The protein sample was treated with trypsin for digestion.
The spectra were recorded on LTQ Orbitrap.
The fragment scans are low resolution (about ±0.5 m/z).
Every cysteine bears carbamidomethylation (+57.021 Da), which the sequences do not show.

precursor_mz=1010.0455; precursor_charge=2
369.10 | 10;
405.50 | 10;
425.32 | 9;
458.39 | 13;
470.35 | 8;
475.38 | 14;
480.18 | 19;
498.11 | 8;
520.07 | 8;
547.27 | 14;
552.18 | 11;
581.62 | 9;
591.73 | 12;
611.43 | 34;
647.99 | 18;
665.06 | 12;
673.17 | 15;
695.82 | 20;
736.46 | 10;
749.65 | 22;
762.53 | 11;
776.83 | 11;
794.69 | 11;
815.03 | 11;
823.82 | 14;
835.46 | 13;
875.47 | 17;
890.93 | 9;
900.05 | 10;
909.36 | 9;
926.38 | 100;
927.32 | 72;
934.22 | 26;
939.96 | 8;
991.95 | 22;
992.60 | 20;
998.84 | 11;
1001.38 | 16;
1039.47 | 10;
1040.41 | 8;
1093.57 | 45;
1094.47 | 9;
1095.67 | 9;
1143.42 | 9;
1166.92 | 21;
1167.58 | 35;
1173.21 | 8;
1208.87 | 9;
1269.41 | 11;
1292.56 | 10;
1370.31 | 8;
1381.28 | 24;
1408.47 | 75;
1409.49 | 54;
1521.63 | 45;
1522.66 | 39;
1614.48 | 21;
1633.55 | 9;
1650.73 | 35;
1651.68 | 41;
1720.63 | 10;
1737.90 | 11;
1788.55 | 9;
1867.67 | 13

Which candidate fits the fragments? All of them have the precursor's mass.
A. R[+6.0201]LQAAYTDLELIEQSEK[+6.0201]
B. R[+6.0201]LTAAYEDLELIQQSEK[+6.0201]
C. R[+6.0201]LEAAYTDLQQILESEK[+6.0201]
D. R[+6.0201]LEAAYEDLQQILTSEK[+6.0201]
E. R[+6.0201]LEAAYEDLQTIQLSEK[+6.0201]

R[+6.0201]LEAAYTDLQQILESEK[+6.0201], labeled C. Looking at matched b and y ions, we get 9 for A, 11 for B, 19 for C, 9 for D and 9 for E.

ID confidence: 99%
Marked peaks: 369.10 y(3) | 498.11 y(4) | 611.43 y(5) | 1093.57 y(9) | 547.27 b(5) | 926.38 b(8) | 1039.47 b(9) | 1167.58 b(10) | 1408.47 b(12) | 1521.63 b(13) | 1650.73 b(14) | 1737.90 b(15) | 480.18 y(4)-H2O | 835.46 y(7)-NH3 | 1292.56 y(11)-NH3 | 458.39 b(4)-H2O | 909.36 b(8)-NH3 | 927.32 b(8) 13C | 1094.47 y(9) 13C | 1409.49 b(12) 13C | 1522.66 b(13) 13C | 1651.68 b(14) 13C